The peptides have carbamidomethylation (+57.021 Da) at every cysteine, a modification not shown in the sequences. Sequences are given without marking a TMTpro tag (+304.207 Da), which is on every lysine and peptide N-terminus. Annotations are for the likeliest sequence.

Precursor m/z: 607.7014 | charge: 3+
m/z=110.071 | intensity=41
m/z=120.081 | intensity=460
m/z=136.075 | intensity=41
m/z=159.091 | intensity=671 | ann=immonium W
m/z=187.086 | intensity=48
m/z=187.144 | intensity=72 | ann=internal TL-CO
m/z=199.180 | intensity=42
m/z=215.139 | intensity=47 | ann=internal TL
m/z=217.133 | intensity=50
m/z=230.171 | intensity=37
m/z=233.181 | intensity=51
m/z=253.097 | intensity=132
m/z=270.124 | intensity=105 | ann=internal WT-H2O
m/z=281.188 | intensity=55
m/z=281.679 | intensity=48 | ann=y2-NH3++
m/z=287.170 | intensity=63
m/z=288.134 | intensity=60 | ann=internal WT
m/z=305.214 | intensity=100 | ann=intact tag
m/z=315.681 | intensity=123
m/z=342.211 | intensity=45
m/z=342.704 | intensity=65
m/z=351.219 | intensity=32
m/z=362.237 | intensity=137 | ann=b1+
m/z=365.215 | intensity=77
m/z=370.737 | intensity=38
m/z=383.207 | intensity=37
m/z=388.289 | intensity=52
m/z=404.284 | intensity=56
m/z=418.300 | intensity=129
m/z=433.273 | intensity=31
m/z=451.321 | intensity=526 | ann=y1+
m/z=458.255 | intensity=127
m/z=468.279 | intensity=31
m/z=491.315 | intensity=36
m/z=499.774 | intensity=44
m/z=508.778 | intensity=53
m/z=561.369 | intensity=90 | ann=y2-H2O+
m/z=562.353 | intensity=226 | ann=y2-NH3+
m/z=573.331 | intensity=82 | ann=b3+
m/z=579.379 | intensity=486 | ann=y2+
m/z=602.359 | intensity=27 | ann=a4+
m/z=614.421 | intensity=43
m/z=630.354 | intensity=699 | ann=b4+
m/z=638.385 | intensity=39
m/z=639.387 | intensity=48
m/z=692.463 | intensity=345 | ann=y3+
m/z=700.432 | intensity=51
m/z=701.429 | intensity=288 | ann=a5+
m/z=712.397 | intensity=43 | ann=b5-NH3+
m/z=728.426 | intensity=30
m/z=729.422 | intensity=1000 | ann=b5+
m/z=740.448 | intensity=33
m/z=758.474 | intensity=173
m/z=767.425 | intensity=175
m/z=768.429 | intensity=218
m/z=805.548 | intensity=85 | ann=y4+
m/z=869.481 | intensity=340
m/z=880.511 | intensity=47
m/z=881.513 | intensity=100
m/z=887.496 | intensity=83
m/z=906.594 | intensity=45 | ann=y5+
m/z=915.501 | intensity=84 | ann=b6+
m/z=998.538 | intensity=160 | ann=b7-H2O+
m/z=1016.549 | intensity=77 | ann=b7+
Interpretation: GPNGVWTLLQK
Match probability: 99%
Mods: only the fixed ones
Formula: C72[13C]14H139N17[15N]4O21
Calculated mass: 1820.0805 Da
Share of listed intensity explained: 62%
Observed mass: 1820.082 Da
Residues whose order the peaks leave open: P2-N3

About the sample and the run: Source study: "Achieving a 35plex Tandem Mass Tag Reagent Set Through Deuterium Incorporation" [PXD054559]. The biological material was derived from Homo sapiens. Recorded for this sample: material: cells. The peptides result from digestion with trypsin. Fragmentation | HCD.